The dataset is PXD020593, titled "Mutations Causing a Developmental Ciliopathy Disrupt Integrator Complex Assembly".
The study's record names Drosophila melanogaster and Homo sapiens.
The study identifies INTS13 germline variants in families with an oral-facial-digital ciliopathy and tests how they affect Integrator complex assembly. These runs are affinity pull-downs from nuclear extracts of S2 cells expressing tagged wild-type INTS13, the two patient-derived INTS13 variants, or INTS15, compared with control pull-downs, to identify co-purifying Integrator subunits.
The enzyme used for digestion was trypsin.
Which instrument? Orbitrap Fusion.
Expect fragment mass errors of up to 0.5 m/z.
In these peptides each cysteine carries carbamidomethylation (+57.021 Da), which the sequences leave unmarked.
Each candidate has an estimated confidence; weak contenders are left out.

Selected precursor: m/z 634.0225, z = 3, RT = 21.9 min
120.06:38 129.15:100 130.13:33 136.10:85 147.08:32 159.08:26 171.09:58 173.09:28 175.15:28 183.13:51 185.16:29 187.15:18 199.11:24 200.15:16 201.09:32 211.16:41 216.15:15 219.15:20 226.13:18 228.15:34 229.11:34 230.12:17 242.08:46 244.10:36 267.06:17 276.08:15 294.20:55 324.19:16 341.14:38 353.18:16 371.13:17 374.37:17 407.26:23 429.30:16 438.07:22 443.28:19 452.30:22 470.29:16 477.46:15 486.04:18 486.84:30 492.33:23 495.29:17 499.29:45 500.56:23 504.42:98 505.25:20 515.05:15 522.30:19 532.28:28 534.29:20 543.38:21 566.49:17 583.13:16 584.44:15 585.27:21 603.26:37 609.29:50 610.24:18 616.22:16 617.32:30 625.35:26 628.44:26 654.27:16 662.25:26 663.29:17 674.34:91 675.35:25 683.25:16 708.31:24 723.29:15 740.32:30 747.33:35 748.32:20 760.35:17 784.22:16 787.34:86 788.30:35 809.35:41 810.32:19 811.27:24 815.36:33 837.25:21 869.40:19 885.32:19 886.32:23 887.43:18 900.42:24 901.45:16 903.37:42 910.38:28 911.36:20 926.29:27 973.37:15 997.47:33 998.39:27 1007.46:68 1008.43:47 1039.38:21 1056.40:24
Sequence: QIKPSEGYPLIAAGNLTK - almost certain, 99%
Mass error: -0.5 ppm
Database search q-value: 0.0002
Ions assigned: 674.34 is y7, 787.34 is y8, 136.10 is imm Y, 609.29 is y12++, 242.08 is b2, 499.29 is y10++, 903.37 is b8, 603.26 is y6, 788.30 is y8 13C, 997.47 is y10, 147.08 is y1, 740.32 is b7, 532.28 is y5, 675.35 is y7 13C, 900.42 is y9, 886.32 is b8-NH3 or y17++, 452.30 is b8++, 901.45 is y9 13C, 353.18 is b3-NH3, 683.25 is b6, 723.29 is b7-NH3